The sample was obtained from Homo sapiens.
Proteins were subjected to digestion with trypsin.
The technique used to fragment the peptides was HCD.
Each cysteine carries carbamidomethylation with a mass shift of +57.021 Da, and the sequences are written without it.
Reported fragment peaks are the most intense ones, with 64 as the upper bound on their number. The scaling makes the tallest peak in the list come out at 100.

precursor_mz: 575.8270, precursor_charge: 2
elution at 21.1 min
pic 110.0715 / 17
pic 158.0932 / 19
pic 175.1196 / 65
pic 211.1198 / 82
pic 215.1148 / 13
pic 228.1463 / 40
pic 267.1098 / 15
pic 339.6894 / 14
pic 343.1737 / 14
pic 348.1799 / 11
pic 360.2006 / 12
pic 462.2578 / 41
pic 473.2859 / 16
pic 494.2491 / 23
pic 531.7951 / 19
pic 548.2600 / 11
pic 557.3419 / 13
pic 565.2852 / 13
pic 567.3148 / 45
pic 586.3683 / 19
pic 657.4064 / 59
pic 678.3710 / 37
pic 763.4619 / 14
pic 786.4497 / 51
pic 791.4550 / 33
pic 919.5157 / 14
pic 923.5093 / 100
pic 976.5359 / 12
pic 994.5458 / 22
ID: ARHEALLQGR
ID confidence: 99%
Formula: C48H83N19O14
Error: +2.4 ppm
Share of listed intensity explained: 96%
From protein: Coiled-coil domain-containing protein 177 (CCDC177, Q9NQR7)
Location: 510-519
Organism: Homo sapiens
Measured neutral mass: 1149.639 Da
Fragment matches: 110.0715 -> Imm-H, 158.0932 -> y1-17, 175.1196 -> y1, 211.1198 -> b2-17, 215.1148 -> y2-17, 228.1463 -> b2, 267.1098 -> int(HE), 339.6894 -> b6(2+), 343.1737 -> y3-17, 348.1799 -> b3-17, 360.2006 -> y3, 462.2578 -> y8(2+), 473.2859 -> y4, 494.2491 -> b4, 531.7951 -> y9-17(2+), 548.2600 -> b5-17, 565.2852 -> b5, 567.3148 -> parent-17(2+), 586.3683 -> y5, 657.4064 -> y6, 678.3710 -> b6, 763.4619 -> a7, 786.4497 -> y7, 791.4550 -> b7, 919.5157 -> b8, 923.5093 -> y8, 976.5359 -> b9